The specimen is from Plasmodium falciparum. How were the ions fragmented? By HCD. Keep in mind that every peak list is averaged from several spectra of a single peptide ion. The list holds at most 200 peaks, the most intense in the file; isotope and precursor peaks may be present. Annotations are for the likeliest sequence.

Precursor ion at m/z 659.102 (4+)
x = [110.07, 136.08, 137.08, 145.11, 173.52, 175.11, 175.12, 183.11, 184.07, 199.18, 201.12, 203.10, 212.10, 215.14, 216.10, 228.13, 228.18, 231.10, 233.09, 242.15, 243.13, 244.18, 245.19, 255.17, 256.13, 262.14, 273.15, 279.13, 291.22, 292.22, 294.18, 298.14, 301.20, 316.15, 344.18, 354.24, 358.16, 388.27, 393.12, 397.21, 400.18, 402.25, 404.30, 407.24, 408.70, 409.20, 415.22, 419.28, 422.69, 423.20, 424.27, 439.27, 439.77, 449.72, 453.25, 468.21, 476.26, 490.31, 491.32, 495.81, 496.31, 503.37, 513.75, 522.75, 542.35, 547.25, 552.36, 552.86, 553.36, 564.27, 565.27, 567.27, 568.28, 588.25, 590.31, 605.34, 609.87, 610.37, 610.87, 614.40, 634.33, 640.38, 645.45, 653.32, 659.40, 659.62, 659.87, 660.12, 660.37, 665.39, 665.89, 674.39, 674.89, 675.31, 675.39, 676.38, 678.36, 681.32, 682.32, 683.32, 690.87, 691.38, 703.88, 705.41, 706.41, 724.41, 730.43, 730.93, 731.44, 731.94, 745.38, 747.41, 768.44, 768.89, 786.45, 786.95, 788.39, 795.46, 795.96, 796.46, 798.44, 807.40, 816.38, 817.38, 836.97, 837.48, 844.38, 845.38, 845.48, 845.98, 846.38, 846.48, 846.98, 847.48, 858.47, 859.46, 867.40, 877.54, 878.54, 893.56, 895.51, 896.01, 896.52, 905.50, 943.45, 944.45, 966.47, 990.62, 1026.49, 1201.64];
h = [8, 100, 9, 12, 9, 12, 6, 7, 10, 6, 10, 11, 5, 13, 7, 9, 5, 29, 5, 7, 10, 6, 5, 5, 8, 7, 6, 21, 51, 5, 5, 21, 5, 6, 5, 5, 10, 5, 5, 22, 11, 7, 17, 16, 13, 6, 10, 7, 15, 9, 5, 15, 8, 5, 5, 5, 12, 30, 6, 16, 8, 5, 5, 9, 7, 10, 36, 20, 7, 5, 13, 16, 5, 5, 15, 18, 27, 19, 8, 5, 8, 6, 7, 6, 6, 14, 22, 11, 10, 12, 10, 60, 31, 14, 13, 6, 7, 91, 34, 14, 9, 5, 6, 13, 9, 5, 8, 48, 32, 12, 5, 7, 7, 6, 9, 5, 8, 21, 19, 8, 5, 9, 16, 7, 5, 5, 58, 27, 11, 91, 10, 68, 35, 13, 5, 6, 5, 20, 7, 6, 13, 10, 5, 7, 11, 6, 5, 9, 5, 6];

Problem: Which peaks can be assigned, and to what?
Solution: 136.08 [imm(Y)], 681.32 [b4], 845.98 [y12^2], 846.48 [y12^2 13C], 674.39 [y9^2], 844.38 [b5], 291.22 [y1], 730.93 [y10^2], 552.36 [y7^2], 846.98 [y12^2 13C2], 682.32 [b4 13C], 731.44 [y10^2 13C], 674.89 [y9^2 13C], 490.31 [y3], 231.10 [internal-TE], 609.87 [y8^2], 845.38 [b5 13C], 795.46 [y11^2], 877.54 [y5], 552.86 [y7^2 13C], 610.37 [y8^2 13C], 795.96 [y11^2 13C], 605.34 [y4], 407.24 [b2], 495.81 [y6^2], 567.27 [b3], 816.38 [a5], 439.27 [y5^2], 683.32 [b4 13C2], 215.14 [internal-EI-CO], 847.48 [y12^2 13C3], 675.39 [y9^2 13C2], 895.51 [y13^2], 145.11 [cleaved tag], 731.94 [y10^2 13C2], 665.39 [y9-H2O^2], 203.10 [internal-TE-CO], 943.45 [b6], 665.89 [y9-H2O^2 13C], 243.13 [internal-EI], 896.01 [y13^2 13C], 846.38 [b5 13C2], 358.16 [internal-IED], 201.12 [internal-VT], 137.08 [imm(Y) 13C], 786.45 [y11-H2O^2], 990.62 [y6], 610.87 [y8^2 13C2], 796.46 [y11^2 13C2], 439.77 [y5^2 13C], 496.31 [y6^2 13C], 553.36 [y7^2 13C2], 878.54 [y5 13C], 183.11 [internal-VT-H2O], 817.38 [a5 13C], 419.28 [y2], 402.25 [y2-NH3], 244.18 [b1], 944.45 [b6 13C], 653.32 [a4], 491.32 [y3 13C], 837.48 [y12-H2O^2 13C], 836.97 [y12-H2O^2], 1026.49 [b7-H2O], 786.95 [y11-H2O^2 13C], 568.28 [b3 13C], 614.40 [internal-DLIK[+144.1021]], 344.18 [internal-TEI], 292.22 [y1 13C], 896.52 [y13^2 13C2]

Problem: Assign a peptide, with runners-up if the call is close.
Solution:
  [+144.1021]-VYC[+57.0215]NYVTEIEDLIK[+144.1021]DAQK[+144.1021]: 0.99

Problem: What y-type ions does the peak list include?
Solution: y1, y2, y3, y4, y5, y6, y7, y8, y9, y10, y11, y12 and y13.